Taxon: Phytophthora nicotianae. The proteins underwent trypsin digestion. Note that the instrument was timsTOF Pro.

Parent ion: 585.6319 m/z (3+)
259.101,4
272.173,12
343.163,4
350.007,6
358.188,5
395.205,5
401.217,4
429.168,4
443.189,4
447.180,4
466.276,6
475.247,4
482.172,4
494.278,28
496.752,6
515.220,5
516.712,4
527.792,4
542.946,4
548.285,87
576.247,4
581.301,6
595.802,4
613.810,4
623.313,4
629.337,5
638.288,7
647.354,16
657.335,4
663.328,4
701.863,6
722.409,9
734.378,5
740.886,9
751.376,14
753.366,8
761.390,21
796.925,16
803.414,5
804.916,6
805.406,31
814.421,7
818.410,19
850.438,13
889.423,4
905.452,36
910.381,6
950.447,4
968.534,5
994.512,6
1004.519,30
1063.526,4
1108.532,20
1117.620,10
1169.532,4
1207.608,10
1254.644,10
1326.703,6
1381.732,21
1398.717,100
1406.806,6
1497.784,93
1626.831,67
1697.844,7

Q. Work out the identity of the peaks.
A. 272.17 y(2) +PR | 401.22 y(3) +E | 548.29 y(4) +F | 647.35 y(5) +V | 761.39 y(6) +N | 818.41 y(7) +G | 905.45 y(8) +S | 1004.52 y(9) +V | 1117.62 y(10) +I | 1254.64 y(11) +H | 1398.72 y(13) +GS | 1497.78 y(14) +V | 1626.83 y(15) +E | 542.95 y(15)(3+) | 1697.84 y(16) +A | 638.29 b(7) | 751.38 b(8) +I | 850.44 b(9) +V | 994.51 b(11) +SG | 1108.53 b(12) +N | 1207.61 b(13) +V | 629.34 y(5)-18 | 740.89 y(14)-17(2+) | 804.92 y(15)-18(2+) | 805.41 y(15)-17(2+) | 595.80 b(13)-17(2+) | 395.21 GSHI internal

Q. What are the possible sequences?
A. GAEVGSHIVSGNVFEPR
Est. probability: 0.99